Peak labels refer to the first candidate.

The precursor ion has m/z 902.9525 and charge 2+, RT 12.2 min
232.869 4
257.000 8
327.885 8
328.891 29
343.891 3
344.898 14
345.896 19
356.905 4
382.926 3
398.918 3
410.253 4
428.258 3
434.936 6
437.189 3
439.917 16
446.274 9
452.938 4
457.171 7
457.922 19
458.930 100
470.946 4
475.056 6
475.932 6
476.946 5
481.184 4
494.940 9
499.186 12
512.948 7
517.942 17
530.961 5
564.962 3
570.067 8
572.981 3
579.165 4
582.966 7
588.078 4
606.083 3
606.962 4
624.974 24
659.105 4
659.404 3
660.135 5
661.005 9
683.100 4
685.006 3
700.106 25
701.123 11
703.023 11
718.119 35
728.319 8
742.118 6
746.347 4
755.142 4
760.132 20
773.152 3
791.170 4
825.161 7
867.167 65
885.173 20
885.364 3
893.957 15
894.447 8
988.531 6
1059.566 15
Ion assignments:
m/z 659.404: y6+
m/z 988.531: y9+
m/z 1059.566: y10+
m/z 746.347: b6+
m/z 428.258: y8-H2O++
m/z 728.319: b6-H2O+
m/z 893.957: precursor-H2O++
m/z 894.447: precursor-NH3++
Suggested sequence: ELEM(+15.99)NIADDVTQLIGK
Certainty: weak, 60%
Other contenders: -

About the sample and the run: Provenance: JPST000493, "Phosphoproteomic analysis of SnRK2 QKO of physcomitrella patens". Conditions of this sample: organism: Physcomitrella patens. Enzyme used for proteolysis: trypsin. Instrument | TripleTOF 5600.